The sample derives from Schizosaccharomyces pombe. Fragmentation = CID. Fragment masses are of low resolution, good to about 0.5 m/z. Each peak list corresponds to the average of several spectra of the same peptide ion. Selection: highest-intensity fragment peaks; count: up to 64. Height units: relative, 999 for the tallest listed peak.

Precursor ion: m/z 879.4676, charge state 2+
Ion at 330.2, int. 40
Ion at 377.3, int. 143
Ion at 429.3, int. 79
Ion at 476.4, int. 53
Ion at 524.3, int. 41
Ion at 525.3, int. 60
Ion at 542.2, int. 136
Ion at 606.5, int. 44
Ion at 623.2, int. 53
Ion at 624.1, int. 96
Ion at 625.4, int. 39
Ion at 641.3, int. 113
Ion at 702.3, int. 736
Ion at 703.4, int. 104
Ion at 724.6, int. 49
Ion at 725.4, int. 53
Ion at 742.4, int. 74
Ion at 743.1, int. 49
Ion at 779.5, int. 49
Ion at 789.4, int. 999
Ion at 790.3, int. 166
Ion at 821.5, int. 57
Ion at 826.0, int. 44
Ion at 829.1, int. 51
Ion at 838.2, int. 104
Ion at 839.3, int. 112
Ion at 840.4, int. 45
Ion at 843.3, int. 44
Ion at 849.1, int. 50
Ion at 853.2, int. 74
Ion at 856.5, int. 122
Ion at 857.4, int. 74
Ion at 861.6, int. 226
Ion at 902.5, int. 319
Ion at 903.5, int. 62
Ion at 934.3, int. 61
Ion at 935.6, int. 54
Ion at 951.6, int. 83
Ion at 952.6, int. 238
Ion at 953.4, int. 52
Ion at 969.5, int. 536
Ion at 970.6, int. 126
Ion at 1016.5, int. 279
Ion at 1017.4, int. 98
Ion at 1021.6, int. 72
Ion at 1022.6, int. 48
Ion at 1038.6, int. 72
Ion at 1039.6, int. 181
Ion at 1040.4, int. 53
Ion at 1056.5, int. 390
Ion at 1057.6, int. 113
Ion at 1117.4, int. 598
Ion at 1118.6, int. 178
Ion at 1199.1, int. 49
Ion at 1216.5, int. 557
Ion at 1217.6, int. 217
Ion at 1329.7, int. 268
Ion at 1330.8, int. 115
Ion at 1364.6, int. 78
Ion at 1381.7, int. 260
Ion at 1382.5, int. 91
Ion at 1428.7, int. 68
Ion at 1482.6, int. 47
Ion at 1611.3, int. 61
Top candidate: SNQVIVTNISPEVTEK
Confidence: 0.99
Mods: none
Molecular formula: C75H128N20O28
Monoisotopic mass: 1756.9207 Da
Share of listed intensity explained: 86%
Organism: Schizosaccharomyces pombe
Order taken from the database: S1-Q3, P11-V13, E15-K16
Peak annotations: y3 at 377.3; y6 at 702.3; y7 at 789.4; y8 at 902.5; y9 at 1016.5; y10 at 1117.4; y11 at 1216.5; y12 at 1329.7; y13 at 1428.7; b3 at 330.2; b4 at 429.3; b5 at 542.2; b6 at 641.3; b7 at 742.4; b8 at 856.5; b9 at 969.5; b10 at 1056.5; b13 at 1381.7; b14 at 1482.6; b5-18 at 524.3; b5-17 at 525.3; b6-18 at 623.2; b7-17 at 725.4; b8-17 at 839.3; b9-18 at 951.6; b9-17 at 952.6; b10-18 at 1038.6; b10-17 at 1039.6; b13-17 at 1364.6; y6 iso1 at 703.4; y7 iso1 at 790.3; b8-17 iso1 at 840.4; b8 iso1 at 857.4; y8 iso1 at 903.5; b9-17 iso1 at 953.4; b9 iso1 at 970.6; y9 iso1 at 1017.4; b10-17 iso1 at 1040.4; b10 iso1 at 1057.6; y10 iso1 at 1118.6; y11 iso1 at 1217.6; y12 iso1 at 1330.8; b13 iso1 at 1382.5